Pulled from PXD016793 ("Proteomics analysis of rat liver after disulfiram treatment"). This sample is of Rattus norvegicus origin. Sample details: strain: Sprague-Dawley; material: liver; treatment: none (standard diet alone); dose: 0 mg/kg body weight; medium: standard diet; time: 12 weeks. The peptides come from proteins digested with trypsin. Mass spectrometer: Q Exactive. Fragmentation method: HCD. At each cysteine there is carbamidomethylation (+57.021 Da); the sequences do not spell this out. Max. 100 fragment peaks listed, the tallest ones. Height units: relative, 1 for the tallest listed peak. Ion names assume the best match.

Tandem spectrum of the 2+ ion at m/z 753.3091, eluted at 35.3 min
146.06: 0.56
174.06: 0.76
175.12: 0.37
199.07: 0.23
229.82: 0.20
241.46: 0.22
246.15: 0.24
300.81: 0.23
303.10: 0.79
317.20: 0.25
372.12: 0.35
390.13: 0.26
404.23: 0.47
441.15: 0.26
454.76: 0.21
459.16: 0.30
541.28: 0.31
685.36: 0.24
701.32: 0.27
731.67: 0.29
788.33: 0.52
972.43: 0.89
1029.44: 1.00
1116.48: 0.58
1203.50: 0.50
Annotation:
y1: 175.12
y2: 246.15
y3: 317.20
y4: 404.23
y5: 541.28
y6: 701.32
y7: 788.33
y9: 972.43
y10: 1029.44
y11: 1116.48
y12: 1203.50
b1: 174.06
b2: 303.10
b3: 390.13
b3-H2O: 372.12
b4-H2O: 459.16
a1: 146.06
What it could be:
  [+42.0106]-MESSGPSSCHSAAR 0.99
Molecular formula: C57H92N20O24S2
Calculated monoisotopic mass: 1504.6035 Da
Intensity explained: 82%
Backbone bonds with an ion: 12 of 13
From protein: Aminopeptidase B (Rnpep, O09175)
Protein's organism: Rattus norvegicus
Neutral mass: 1504.604 Da